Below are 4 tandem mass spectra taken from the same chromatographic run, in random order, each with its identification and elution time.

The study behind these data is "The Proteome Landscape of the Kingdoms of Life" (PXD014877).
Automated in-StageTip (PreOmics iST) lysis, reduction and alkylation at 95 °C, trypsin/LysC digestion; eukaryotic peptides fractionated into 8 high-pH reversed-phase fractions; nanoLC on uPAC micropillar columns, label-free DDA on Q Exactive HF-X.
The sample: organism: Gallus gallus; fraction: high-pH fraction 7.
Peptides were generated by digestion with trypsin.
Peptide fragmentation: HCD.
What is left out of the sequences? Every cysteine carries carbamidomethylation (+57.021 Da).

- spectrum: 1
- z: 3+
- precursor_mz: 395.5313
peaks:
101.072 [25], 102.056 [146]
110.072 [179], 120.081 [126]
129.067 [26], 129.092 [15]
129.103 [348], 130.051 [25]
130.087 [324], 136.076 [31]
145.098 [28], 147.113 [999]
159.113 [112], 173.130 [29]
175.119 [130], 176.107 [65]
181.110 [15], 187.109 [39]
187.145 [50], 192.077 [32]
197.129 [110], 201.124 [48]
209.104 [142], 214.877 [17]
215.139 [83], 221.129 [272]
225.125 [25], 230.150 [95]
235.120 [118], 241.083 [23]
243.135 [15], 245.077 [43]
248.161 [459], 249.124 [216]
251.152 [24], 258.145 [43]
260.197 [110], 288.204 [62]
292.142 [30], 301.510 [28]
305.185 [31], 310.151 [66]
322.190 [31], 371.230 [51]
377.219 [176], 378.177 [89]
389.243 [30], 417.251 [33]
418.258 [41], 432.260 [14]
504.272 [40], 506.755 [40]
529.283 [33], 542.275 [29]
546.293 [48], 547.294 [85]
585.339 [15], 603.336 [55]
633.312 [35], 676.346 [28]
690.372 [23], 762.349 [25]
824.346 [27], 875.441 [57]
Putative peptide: TAHLEEDELK [0.99]
Fragment matches:
* 102.056 = immonium E
* 110.072 = immonium H
* 129.103 = y1-H2O
* 130.087 = y1-NH3
* 145.098 = a2
* 147.113 = y1
* 260.197 = y2
* 292.142 = b3-H2O
* 310.151 = b3
* 322.190 = internal AHL
* 371.230 = y3-H2O
* 389.243 = y3
* 504.272 = y4
* 506.755 = y8 2+
* 542.275 = y9 2+
* 633.312 = y5
* 762.349 = y6
* 875.441 = y7
RT (min): 48.6

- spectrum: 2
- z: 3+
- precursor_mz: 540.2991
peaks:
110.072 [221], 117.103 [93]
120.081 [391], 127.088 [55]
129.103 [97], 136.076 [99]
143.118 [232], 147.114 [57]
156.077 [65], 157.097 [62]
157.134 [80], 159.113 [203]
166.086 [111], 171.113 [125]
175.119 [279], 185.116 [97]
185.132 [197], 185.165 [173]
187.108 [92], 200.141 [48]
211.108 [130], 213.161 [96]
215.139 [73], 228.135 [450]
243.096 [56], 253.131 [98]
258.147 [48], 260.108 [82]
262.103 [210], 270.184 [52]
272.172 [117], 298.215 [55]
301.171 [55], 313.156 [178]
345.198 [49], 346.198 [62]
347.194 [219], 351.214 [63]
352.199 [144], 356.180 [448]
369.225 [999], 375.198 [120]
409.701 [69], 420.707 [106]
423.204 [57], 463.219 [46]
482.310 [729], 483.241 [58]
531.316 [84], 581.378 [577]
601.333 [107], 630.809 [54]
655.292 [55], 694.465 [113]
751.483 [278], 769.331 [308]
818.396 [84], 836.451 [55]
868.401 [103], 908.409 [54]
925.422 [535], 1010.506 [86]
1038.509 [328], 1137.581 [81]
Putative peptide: TMIHGDNVGLVLPPR [0.90]
Fragment matches:
* 110.072 = immonium H
* 129.103 = internal VG-CO
* 143.118 = internal GL-CO
* 157.097 = internal VG
* 171.113 = internal GL
* 175.119 = y1
* 185.116 = y3 2+
* 185.165 = internal LV-CO
* 213.161 = internal LV
* 270.184 = internal VGL
* 272.172 = y2
* 351.214 = y3-H2O
* 352.199 = y3-NH3
* 369.225 = y3
* 463.219 = b9 2+
* 482.310 = y4
* 483.241 = b4
* 531.316 = y10-H2O 2+
* 581.378 = y5
* 655.292 = b6
* 694.465 = y6
* 751.483 = y7
* 769.331 = b7
* 868.401 = b8
* 925.422 = b9
* 1010.506 = a10
* 1038.509 = b10
* 1137.581 = b11
RT (min): 116.3

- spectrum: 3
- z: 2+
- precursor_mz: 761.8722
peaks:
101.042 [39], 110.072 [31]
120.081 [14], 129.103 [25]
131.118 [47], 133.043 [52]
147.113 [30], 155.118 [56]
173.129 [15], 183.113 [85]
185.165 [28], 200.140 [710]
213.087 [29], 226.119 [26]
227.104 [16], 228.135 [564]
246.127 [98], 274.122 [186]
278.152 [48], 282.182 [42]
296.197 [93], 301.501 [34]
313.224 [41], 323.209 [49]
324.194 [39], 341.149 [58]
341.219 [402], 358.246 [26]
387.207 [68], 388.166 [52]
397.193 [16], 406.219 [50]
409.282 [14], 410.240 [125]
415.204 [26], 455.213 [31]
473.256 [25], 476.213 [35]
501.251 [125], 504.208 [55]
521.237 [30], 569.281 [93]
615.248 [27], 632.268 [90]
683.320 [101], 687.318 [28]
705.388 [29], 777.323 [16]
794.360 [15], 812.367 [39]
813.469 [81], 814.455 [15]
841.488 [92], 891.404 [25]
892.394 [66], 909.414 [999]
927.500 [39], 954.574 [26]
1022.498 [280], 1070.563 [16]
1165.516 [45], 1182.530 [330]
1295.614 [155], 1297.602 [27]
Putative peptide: NLLCLPENYQMK [0.99]
Fragment matches:
* 129.103 = y1-H2O
* 133.043 = immonium C(cam)
* 147.113 = y1
* 200.140 = a2
* 227.104 = internal PE
* 228.135 = b2
* 246.127 = internal LC-CO
* 274.122 = internal LC
* 278.152 = y2
* 313.224 = a3
* 323.209 = b3-H2O
* 324.194 = b3-NH3
* 341.149 = internal PEN
* 341.219 = b3
* 387.207 = internal LLC
* 455.213 = y7 2+
* 473.256 = a4
* 501.251 = b4
* 504.208 = internal PENY
* 569.281 = y4
* 632.268 = internal PENYQ
* 683.320 = y5
* 794.360 = y6-H2O
* 812.367 = y6
* 891.404 = y7-H2O
* 892.394 = y7-NH3
* 909.414 = y7
* 1022.498 = y8
* 1182.530 = y9
* 1295.614 = y10
RT (min): 136.5

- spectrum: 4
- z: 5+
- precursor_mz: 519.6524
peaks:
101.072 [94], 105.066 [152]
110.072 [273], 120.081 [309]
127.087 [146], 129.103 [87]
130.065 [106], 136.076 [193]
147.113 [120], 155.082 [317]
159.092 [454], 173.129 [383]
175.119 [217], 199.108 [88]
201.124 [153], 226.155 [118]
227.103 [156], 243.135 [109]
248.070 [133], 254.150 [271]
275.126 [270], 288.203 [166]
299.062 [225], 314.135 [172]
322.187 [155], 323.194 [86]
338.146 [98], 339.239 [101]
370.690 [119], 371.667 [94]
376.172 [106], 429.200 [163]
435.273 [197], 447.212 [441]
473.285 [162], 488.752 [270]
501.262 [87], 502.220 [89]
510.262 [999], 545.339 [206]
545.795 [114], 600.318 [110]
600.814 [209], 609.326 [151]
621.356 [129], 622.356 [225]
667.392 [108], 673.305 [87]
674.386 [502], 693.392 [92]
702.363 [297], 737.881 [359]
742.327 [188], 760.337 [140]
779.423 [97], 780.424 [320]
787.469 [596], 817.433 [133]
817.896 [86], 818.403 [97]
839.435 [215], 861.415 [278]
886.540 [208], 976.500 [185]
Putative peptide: HHTAPESLSCAWQLHGDHLELR [0.99]
Fragment matches:
* 101.072 = immonium Q
* 110.072 = immonium H
* 159.092 = immonium W
* 175.119 = y1
* 275.126 = b2
* 288.203 = y2
* 314.135 = internal PES
* 371.667 = b7-H2O 2+
* 376.172 = b3
* 429.200 = b4-H2O
* 447.212 = b4
* 488.752 = y8 2+
* 600.318 = y10-H2O 2+
* 600.814 = y10-NH3 2+
* 609.326 = y10 2+
* 667.392 = y5
* 673.305 = b6
* 702.363 = y11 2+
* 737.881 = y12 2+
* 742.327 = b7-H2O
* 760.337 = b7
* 817.896 = y13 2+
* 818.403 = y13 2+ M+1
* 839.435 = y7
* 861.415 = y14 2+
* 976.500 = y8
RT (min): 113.2